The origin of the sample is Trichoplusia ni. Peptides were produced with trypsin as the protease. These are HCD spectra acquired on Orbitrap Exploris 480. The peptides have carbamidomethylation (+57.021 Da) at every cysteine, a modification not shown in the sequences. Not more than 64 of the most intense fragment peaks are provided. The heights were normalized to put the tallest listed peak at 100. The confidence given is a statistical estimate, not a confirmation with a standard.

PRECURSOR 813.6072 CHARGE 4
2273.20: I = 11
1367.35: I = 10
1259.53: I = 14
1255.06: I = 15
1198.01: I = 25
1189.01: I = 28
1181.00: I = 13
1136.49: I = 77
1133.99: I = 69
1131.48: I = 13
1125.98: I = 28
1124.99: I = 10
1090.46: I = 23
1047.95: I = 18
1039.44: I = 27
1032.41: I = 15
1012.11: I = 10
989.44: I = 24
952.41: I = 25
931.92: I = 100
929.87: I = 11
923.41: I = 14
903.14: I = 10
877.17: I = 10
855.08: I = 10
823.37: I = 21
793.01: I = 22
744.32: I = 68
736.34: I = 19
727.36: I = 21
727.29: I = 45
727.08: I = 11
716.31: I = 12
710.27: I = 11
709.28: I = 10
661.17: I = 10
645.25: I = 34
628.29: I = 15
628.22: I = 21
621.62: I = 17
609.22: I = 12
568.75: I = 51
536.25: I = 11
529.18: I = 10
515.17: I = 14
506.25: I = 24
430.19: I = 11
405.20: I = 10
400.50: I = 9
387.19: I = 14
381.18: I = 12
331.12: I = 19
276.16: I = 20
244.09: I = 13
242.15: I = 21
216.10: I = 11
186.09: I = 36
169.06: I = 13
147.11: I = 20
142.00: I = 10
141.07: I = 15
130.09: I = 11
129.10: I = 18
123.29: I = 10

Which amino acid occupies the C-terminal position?
K, lysine.

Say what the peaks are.
y1 +K	147.11
y2 +E	276.16
y3 +E	405.20
y4 +T	506.25
y6 +TE	736.34
y7 +S	823.37
y8 +E	952.41
y9 +S	1039.44
y10 +P	1136.49
y10++	568.75
y16++	931.92
y16+++	621.62
y17++ +D	989.44
y19++ +SD	1090.46
y20++ +S	1133.99
y21++ +Q	1198.01
b2 +AN	186.09
b6	645.25
b7 +V	744.32
y1-H2O	129.10
y1-NH3	130.09
y3-H2O	387.19
y16-NH3++	923.41
y20-H2O++	1124.99
y21-H2O++	1189.01
b2-NH3	169.06
b6-NH3	628.22
b7-NH3	727.29
int. QS	216.10
int. IQ	242.15
int. NE	244.09
int. NES	331.12
int. SENV	430.19
int. PMQRD	628.29
int. PMQRDV	727.36

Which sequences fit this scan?
1) ANESENVIQSSDDPMQRDVPSESTETEEK 99%

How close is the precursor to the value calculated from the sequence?
The error is -1.8 ppm, given a calculated m/z of 813.6087.

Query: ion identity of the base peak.
m/z 931.92 corresponds to y16++, i.e. the last 16 residues (PMQRDVPSESTETEEK), charge 2+.

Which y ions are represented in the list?
y1, y2, y3, y4, y6, y7, y8, y9, y10, y16, y17, y19, y20 and y21.